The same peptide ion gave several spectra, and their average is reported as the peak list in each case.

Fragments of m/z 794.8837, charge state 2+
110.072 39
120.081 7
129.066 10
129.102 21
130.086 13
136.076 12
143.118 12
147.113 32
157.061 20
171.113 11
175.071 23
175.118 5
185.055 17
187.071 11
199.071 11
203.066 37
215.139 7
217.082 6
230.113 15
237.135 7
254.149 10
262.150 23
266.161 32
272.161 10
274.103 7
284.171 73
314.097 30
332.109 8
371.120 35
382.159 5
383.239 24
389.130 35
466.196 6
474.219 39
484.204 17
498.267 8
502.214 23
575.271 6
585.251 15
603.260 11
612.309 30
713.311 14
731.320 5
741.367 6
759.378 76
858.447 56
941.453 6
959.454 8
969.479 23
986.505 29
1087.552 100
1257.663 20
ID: N(deam)SEGLTQVFNDVHK 99%
Formula: C68H105N19O25 | Matched intensity: 92% | Backbone bonds with an ion: 12 of 13 | Stretches of unproven order: N1-S2
Labelled peaks:
110.072 39 Imm-H
120.081 7 Imm-F
129.066 10 unassigned
129.102 21 y1-H2O
130.086 13 y1-NH3
136.076 12 unassigned
143.118 12 int. GL-CO
147.113 32 y1
157.061 20 unassigned
171.113 11 int. GL
175.071 23 a2
175.118 5 unassigned
185.055 17 b2-H2O
187.071 11 int. EG
199.071 11 int. SE-H2O
203.066 37 b2
215.139 7 int. LT
217.082 6 int. SE
230.113 15 int. TQ
237.135 7 int. VH
254.149 10 int. GLT-H2O
262.150 23 unassigned
266.161 32 y2-H2O
272.161 10 int. GLT
274.103 7 int. SEG
284.171 73 y2
314.097 30 b3-H2O
332.109 8 b3
371.120 35 b4-H2O
382.159 5 unassigned
383.239 24 y3
389.130 35 b4
466.196 6 unassigned
474.219 39 a5
484.204 17 b5-H2O
498.267 8 y4
502.214 23 b5
575.271 6 a6
585.251 15 b6-H2O
603.260 11 b6
612.309 30 y5
713.311 14 b7-H2O
731.320 5 b7
741.367 6 y6-H2O
759.378 76 y6
858.447 56 y7
941.453 6 unassigned
959.454 8 b9-H2O
969.479 23 y8-NH3
986.505 29 y8
1087.552 100 y9
1257.663 20 y11

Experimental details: Material from Escherichia coli was analysed. These are HCD spectra.